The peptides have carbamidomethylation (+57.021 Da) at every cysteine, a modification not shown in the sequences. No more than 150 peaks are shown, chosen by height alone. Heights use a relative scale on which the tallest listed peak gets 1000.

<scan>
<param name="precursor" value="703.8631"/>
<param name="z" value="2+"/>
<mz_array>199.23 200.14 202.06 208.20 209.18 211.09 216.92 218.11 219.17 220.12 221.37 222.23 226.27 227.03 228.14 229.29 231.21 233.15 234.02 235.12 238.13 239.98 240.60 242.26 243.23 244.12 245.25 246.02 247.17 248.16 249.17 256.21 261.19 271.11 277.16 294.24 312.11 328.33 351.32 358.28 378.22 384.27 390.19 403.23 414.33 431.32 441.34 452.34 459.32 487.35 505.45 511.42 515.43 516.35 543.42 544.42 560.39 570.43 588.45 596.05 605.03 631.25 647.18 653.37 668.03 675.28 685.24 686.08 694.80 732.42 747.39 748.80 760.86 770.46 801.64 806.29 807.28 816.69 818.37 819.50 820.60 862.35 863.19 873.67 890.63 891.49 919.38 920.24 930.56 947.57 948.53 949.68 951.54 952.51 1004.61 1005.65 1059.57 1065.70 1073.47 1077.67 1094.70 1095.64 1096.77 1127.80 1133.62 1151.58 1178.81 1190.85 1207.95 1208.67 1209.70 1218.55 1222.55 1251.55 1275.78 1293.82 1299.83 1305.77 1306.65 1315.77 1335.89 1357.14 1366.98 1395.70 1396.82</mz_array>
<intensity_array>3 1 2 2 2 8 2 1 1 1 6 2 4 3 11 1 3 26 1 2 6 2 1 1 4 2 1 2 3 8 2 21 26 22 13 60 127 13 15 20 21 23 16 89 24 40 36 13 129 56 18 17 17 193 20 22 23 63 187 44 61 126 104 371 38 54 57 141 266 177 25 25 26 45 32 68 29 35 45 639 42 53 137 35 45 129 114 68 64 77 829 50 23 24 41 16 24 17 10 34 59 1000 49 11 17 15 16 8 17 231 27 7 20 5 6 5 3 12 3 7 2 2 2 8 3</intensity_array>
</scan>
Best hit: TPIFESTDLFAR(+10) 0.99
PTMs: a heavy SILAC label on R12; Theoretical neutral mass: 1405.7117 Da; Error: -0.0 ppm; Intensity explained: 72%; Taxon: Staphylococcus aureus; Stretches of unproven order: A11-R12
Matched peaks:
256.21 y2
403.23 y3
516.35 y4
631.25 y5
732.42 y6
819.50 y7
948.53 y8
1095.64 y9
1208.67 y10
605.03 y10(2+)
653.37 y11(2+)
312.11 b3
459.32 b4
588.45 b5
675.28 b6
891.49 b8
1004.61 b9
930.56 y8-H2O
1077.67 y9-H2O
294.24 b3-H2O
441.34 b4-H2O
570.43 b5-H2O
431.32 a4
560.39 a5
694.80 parent-H2O(2+)
820.60 y7+i
949.68 y8+i
1005.65 b9+i
1096.77 y9+i
1209.70 y10+i

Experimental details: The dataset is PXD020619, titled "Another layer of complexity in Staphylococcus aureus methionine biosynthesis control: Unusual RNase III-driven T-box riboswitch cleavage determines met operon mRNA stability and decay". Sample source (organism): Staphylococcus aureus subsp. aureus str. Newman. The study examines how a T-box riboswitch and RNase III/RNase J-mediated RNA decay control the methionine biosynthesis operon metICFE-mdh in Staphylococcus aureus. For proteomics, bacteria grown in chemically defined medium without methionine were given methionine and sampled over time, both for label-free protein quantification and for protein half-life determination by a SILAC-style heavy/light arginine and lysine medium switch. Sample conditions: strain: Newman; material: cells; medium: chemically defined medium without methionine; treatment: methionine addition after methionine deprivation; dose: 10 mM methionine. The proteins had been digested by trypsin. Low-resolution MS/MS; allow 0.5 m/z on fragment masses.